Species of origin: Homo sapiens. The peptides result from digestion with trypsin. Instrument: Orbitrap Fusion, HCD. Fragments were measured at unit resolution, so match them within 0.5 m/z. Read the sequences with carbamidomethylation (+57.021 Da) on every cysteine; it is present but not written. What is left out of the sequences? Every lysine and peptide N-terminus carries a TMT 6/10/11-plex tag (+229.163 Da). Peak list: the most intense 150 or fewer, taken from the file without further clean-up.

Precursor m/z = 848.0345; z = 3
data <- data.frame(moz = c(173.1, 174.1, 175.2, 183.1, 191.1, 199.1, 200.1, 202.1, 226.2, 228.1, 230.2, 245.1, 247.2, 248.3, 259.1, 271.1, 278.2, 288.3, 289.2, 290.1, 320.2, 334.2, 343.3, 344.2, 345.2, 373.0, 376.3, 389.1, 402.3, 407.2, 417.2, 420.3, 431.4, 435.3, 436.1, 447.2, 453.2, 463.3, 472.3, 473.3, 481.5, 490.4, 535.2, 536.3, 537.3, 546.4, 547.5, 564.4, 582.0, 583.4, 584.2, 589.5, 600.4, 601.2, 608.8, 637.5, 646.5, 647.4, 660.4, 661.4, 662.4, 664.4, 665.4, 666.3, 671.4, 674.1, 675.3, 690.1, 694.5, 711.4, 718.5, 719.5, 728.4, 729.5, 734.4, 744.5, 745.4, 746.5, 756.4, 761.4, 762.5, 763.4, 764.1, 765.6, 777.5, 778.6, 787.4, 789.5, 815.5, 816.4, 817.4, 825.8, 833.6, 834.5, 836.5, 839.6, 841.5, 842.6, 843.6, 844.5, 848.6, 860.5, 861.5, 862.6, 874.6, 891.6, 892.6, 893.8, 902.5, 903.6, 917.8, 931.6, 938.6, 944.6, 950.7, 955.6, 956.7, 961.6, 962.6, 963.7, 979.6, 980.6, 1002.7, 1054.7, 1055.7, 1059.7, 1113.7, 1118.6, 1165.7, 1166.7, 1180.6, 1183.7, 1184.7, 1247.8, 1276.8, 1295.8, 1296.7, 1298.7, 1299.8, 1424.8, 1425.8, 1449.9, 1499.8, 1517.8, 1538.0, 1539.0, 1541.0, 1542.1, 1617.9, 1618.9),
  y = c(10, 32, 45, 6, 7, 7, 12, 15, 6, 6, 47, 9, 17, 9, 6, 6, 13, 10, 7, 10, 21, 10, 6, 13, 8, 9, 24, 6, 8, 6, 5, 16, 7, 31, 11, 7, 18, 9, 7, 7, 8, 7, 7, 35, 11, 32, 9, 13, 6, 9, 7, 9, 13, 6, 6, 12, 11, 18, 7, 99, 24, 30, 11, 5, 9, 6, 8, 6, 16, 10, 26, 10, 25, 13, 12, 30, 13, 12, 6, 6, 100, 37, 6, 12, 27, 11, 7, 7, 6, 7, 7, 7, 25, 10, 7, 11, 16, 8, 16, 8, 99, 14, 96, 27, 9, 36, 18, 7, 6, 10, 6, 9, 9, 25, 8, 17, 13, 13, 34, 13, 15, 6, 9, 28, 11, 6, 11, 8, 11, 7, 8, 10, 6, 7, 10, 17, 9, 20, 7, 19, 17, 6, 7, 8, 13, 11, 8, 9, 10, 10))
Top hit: NSDDTVTW(+31.99)DEYNIQM(+15.99)YDR
Est. probability: 0.90
Modifications: dioxidation on W8 and oxidation on M15
Molecular formula: C104[13C]4H157N26[15N]O42S
Bonds covered: 16 of 17
Species: Homo sapiens
Measured neutral mass: 2541.082 Da
Marked peaks: y1 = 175.2 | y2 = 290.1 | b1 = 344.2 | y3-H2O = 435.3 | y3-H2O isotope = 436.1 | y3 = 453.2 | b3 = 546.4 | b3 isotope = 547.5 | y4 = 600.4 | b4 = 661.4 | b4 isotope = 662.4 | y5-NH3 = 711.4 | y5 = 728.4 | y5 isotope = 729.5 | a5 = 734.4 | b5-H2O = 744.5 | b5 = 762.5 | b5 isotope = 763.4 | a6 = 833.6 | y6 = 841.5 | y6 isotope = 842.6 | b6 = 861.5 | b6 isotope = 862.6 | y7 = 955.6 | b7 = 962.6 | b7 isotope = 963.7 | y8 = 1118.6 | b8 = 1180.6 | b9 = 1295.8 | b9 isotope = 1296.7 | b10 = 1424.8 | b10 isotope = 1425.8